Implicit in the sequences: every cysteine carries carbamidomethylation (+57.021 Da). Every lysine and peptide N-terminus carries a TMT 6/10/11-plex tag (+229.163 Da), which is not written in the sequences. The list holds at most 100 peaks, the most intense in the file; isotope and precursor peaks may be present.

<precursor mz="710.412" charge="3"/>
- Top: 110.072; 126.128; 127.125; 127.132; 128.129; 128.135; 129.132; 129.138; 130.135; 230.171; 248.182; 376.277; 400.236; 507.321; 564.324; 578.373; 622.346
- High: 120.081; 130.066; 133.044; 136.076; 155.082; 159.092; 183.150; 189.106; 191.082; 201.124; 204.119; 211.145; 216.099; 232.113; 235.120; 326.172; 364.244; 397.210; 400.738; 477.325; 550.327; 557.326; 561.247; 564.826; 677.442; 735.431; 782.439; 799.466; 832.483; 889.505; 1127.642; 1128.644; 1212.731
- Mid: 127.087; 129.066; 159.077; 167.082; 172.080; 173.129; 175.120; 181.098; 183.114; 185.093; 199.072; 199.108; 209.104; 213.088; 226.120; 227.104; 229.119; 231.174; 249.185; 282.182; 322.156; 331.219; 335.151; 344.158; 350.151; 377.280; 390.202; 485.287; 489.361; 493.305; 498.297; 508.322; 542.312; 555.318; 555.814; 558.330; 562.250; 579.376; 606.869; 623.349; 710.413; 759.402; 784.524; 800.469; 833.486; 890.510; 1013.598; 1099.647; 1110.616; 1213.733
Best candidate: ARLNN[+0.9840]ITNIGPLDMK - 0.80 / ARLN[+0.9840]NITNIGPLDMK - 0.20
Localization is not certain.
Protein: Transmembrane protein 106B (Tmem106b, Q80X71)
Location: 180-194
Species: Mus musculus
Precursor neutral mass: 2128.214 Da
Marked peaks (best match):
376.277: y1
128.135: tag reporter
230.171: whole tag
126.128: tag reporter
127.125: tag reporter
127.132: tag reporter
400.236: b5^2
507.321: y2
128.129: tag reporter
129.138: tag reporter
564.324: b8^2
129.132: tag reporter
622.346: y3
130.135: tag reporter
889.505: y6
799.466: b5
1127.642: b8
832.483: y5
782.439: b5-NH3
564.826: b8^2 iso1
735.431: y4
400.738: b5^2 iso1
1128.644: b8 iso1
326.172: internal-PLD
1099.647: a8
508.322: y2 iso1
498.297: b7-H2O^2
890.510: y6 iso1
1110.616: b8-NH3
623.349: y3 iso1
377.280: y1 iso1
800.469: b5 iso1
833.486: y5 iso1
555.814: b8-NH3^2
231.174: whole tag iso1
555.318: b8-H2O^2
710.413: prec^3
1013.598: b7

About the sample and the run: Sample from Mus musculus. Sample conditions: strain: C57BL/6J; material: pancreatic islets.